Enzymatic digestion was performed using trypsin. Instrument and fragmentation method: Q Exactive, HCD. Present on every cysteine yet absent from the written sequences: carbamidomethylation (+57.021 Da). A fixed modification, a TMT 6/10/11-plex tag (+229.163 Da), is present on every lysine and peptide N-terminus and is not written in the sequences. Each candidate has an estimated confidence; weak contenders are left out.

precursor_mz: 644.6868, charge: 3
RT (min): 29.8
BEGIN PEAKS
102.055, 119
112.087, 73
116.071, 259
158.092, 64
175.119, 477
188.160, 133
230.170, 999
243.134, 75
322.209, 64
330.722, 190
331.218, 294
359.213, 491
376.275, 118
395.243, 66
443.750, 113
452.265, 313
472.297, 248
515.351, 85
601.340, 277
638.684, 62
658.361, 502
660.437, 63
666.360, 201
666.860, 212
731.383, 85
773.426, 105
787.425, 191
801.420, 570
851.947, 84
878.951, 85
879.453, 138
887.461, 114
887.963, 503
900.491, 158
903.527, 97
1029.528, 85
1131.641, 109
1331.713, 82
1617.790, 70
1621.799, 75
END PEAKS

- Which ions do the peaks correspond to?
  tag ion (230.170); b5 (801.420); b4 (658.361); b1 (359.213); y1 (175.119); y5²⁺ (452.265); a1 (331.218); b3 (601.340); b2 (472.297); y9²⁺ iso1 (666.860); y9²⁺ (666.360); y11²⁺ (787.425); y3²⁺ (330.722); b6 (900.491); imm(E) (102.055); y5-NH3²⁺ (443.750); y7 (1131.641); a5 (773.426); y5 (903.527); b7 (1029.528); y2-NH3 (515.351); y9 (1331.713); int(LE) (243.134); imm(R-NH3) (112.087); y4²⁺ (395.243); y1-NH3 (158.092); y3-NH3²⁺ (322.209); y3 (660.437); precursor-H2O³⁺ (638.684)

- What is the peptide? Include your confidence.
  {"ELEGE(me)VENEQKR": "90%"}

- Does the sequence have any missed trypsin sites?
  1, C-terminal to K11.

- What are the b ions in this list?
  b1, b2, b3, b4, b5, b6 and b7.